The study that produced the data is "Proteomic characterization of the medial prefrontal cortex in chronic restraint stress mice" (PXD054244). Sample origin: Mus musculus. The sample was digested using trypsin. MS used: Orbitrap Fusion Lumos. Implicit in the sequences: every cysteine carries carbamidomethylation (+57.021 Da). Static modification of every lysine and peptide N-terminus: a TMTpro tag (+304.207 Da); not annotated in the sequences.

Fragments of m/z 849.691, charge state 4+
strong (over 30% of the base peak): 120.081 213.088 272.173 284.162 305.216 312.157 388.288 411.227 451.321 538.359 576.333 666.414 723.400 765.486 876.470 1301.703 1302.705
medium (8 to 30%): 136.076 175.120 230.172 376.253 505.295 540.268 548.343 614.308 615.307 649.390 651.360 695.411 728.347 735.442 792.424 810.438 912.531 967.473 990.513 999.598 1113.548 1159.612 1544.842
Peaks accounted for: 175.120 y1 | 272.173 y2 | 651.360 y5 | 876.470 y7 | 990.513 y8 | 1301.703 y11 | 376.253 b1 | 505.295 b2 | 576.333 b3 | 723.400 b4 | 810.438 b5 | 1113.548 b8 | 792.424 b5-H2O | 548.343 a3 | 695.411 a4 | 120.081 Imm-F | 305.216 whole tag | 1302.705 y11 isotope
Best match: AEAFSTDSGGCFQKPTLNPQLHEPR (near certain)
Modified residues: only the fixed ones
Molecular formula: C136[13C]14H233N37[15N]4O46S
Bond coverage: 12 of 24
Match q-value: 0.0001
Source protein: Sialidase-3 (Neu3, Q9JMH7)
Protein positions: 250-274
Order not shown by the fragments: T6-S8, G9-K14, P15-L17, P19-Q20, L21-E23